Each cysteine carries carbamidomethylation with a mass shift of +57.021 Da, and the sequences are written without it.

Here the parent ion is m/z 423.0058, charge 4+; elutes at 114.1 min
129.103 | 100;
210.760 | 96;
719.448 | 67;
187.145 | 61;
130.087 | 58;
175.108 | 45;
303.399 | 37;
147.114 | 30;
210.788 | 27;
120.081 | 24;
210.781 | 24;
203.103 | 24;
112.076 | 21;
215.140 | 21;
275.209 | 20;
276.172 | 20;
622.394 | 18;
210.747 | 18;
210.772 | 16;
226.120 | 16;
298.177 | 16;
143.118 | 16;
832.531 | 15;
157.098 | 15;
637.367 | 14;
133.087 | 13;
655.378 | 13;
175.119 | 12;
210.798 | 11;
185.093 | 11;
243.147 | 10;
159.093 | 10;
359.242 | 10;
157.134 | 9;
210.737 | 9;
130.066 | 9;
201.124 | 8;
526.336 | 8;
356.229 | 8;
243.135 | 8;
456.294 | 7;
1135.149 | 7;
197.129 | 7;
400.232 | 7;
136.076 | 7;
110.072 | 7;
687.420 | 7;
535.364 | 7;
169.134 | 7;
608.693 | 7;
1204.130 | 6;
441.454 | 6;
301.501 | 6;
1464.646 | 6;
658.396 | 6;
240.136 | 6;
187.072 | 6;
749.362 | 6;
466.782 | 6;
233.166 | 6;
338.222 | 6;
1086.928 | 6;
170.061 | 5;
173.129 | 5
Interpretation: TTIEGLNKLPSLFKK
Posterior probability: 99%
Chemical formula: C78H133N19O22
Explained intensity: 40%
Bond coverage: 8 of 14
Protein match: HL08109p (Acaa, Q9VL70)
Protein's organism: Drosophila melanogaster
Measured neutral mass: 1687.994 Da
Ions assigned:
129.103 | 100 y1-H2O;
210.760 | 96 ?;
719.448 | 67 y6;
187.145 | 61 ?;
130.087 | 58 y1-NH3;
175.108 | 45 a2;
303.399 | 37 ?;
147.114 | 30 y1;
210.788 | 27 ?;
120.081 | 24 immonium F;
210.781 | 24 ?;
203.103 | 24 b2;
112.076 | 21 ?;
215.140 | 21 ?;
275.209 | 20 y2;
276.172 | 20 ?;
622.394 | 18 y5;
210.747 | 18 ?;
210.772 | 16 ?;
226.120 | 16 ?;
298.177 | 16 b3-H2O;
143.118 | 16 ?;
832.531 | 15 y7;
157.098 | 15 ?;
637.367 | 14 ?;
133.087 | 13 ?;
655.378 | 13 ?;
175.119 | 12 ?;
210.798 | 11 ?;
185.093 | 11 b2-H2O;
243.147 | 10 ?;
159.093 | 10 ?;
359.242 | 10 ?;
157.134 | 9 ?;
210.737 | 9 ?;
130.066 | 9 ?;
201.124 | 8 ?;
526.336 | 8 ?;
356.229 | 8 int(LNK);
243.135 | 8 ?;
456.294 | 7 ?;
1135.149 | 7 ?;
197.129 | 7 ?;
400.232 | 7 ?;
136.076 | 7 ?;
110.072 | 7 ?;
687.420 | 7 y12^2+;
535.364 | 7 y4;
169.134 | 7 ?;
608.693 | 7 ?;
1204.130 | 6 ?;
441.454 | 6 ?;
301.501 | 6 ?;
1464.646 | 6 ?;
658.396 | 6 ?;
240.136 | 6 ?;
187.072 | 6 ?;
749.362 | 6 ?;
466.782 | 6 ?;
233.166 | 6 ?;
338.222 | 6 ?;
1086.928 | 6 ?;
170.061 | 5 ?;
173.129 | 5 ?

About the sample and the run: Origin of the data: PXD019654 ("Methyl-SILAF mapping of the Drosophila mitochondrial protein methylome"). Biological source: Drosophila melanogaster. enzyme=trypsin. Ion dissociation was performed by HCD.